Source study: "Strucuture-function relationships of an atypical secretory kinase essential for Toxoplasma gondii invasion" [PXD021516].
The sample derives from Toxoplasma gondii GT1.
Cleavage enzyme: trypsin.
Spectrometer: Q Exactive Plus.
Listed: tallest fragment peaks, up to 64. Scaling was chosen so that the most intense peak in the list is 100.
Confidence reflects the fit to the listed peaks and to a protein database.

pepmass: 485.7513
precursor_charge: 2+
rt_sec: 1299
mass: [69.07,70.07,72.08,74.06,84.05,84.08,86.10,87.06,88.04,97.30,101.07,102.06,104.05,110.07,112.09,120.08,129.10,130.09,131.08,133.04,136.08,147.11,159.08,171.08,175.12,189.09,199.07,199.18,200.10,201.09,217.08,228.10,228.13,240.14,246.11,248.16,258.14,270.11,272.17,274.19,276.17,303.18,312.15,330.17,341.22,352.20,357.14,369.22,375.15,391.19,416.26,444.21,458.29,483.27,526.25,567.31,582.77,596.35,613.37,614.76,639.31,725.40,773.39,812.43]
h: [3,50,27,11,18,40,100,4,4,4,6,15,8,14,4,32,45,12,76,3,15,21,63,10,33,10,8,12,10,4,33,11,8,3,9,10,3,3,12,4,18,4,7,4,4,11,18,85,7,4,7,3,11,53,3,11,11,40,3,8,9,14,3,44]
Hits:
1) SASELNPPR (very high, 99%)
Modifications: none | Elemental formula: C40H67N13O15 | Theoretical neutral mass: 969.4880 Da | Error: +0.1 ppm | Share of listed intensity explained: 65% | Backbone bonds with an ion: 7 of 8 | Protein: Protein kinase domain-containing protein (TGGT1_321650, S7VRX1) | Residues: 288-296 | Measured neutral mass: 969.488 Da
Peak labels: 70.07: imm(P) | 84.05: imm(E-H2O) | 86.10: imm(L/I) | 87.06: imm(N) | 102.06: imm(E) | 112.09: imm(R-NH3) | 131.08: a2 | 159.08: b2 | 175.12: y1 | 189.09: SE-CO internal | 199.07: SE-H2O internal | 217.08: SE internal | 228.10: b3-H2O | 228.13: LN internal | 246.11: b3 | 272.17: y2 | 312.15: SEL-H2O internal | 330.17: SEL internal | 352.20: y3-NH3 | 357.14: b4-H2O | 369.22: y3 | 375.15: b4 | 444.21: SELN internal | 483.27: y4 | 596.35: y5 | 725.40: y6 | 812.43: y7